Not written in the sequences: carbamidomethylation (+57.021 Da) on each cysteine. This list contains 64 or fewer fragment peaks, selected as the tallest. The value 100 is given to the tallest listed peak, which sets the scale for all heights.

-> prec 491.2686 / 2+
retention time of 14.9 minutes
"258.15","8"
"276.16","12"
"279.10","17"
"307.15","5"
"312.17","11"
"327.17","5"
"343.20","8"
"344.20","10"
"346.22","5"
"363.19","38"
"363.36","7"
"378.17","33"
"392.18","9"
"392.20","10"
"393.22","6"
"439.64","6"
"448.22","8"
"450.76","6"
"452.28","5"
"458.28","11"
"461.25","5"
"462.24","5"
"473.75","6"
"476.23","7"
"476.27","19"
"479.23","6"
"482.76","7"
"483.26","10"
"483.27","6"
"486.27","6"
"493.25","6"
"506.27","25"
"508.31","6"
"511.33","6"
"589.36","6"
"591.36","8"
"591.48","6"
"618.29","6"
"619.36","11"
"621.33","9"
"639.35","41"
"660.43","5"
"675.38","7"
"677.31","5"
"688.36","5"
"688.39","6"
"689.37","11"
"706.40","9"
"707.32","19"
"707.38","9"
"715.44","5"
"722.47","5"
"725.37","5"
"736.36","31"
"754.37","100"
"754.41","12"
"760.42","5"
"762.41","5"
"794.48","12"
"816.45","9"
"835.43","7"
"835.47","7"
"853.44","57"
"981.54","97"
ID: KVDYLSEK
Est. probability: 70%
Other contenders: KVDYISEK 25%
Ion assignments for the first candidate:
- 258.15: y2-H2O
- 276.16: y2
- 279.10: int DY
- 343.20: b3
- 363.19: y3
- 378.17: int VDY
- 392.18: int DYL
- 476.27: y4
- 482.76: parent-NH3²⁺
- 506.27: b4
- 591.36: a5
- 619.36: b5
- 621.33: y5-H2O
- 639.35: y5
- 688.36: b6-H2O
- 689.37: b6-NH3
- 706.40: b6
- 736.36: y6-H2O
- 754.37: y6
- 835.43: b7
- 853.44: y7
- 981.54: parent

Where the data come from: Species of origin: Arabidopsis thaliana. Experimental condition: material: seedlings; time: 10 days; extract: anti-GFP immunoprecipitation. The protein sample was treated with trypsin for digestion. Acquisition: CID on timsTOF Pro.